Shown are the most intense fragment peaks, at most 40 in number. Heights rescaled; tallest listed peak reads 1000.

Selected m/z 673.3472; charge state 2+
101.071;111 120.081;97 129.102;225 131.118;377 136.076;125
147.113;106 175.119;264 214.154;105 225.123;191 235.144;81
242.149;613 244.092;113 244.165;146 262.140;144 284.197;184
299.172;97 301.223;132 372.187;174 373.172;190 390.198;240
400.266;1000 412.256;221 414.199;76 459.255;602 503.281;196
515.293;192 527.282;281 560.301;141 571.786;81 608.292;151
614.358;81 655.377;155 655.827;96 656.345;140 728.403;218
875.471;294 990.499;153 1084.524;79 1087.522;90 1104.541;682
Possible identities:
- LQNDFNVDPKR, 99%
Modifications: none | Bonds covered: 8 of 10 | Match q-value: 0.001 | Order not shown by the fragments: L1-Q2, P9-K10
Peak labels: Q immonium = 101.071 | F immonium = 120.081 | y(1) = 175.119 | a(2) = 214.154 | b(2)-NH3 = 225.123 | b(2) = 242.149 | y(5)-NH3 2+ = 299.172 | y(3) = 400.266 | y(4) = 515.293 | y(10)-NH3 2+ = 608.292 | y(5) = 614.358 | y(6) = 728.403 | y(7) = 875.471 | y(8) = 990.499 | y(9)-NH3 = 1087.522 | y(9) = 1104.541

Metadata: The specimen is from Maribacter sp. MAR_2009_72. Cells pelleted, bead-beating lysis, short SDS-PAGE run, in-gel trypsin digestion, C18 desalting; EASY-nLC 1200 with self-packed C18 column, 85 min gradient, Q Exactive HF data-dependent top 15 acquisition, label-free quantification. Conditions of this sample: strain: MAR_2009_72 (DSM 29384); material: cells; medium: HaHa_100V with 0.3 g/L casamino acids; treatment: galactose; dose: 2 g/L; time: harvest at OD600 0.25. Protease: trypsin. Instrument: Q Exactive HF (fragmentation by HCD).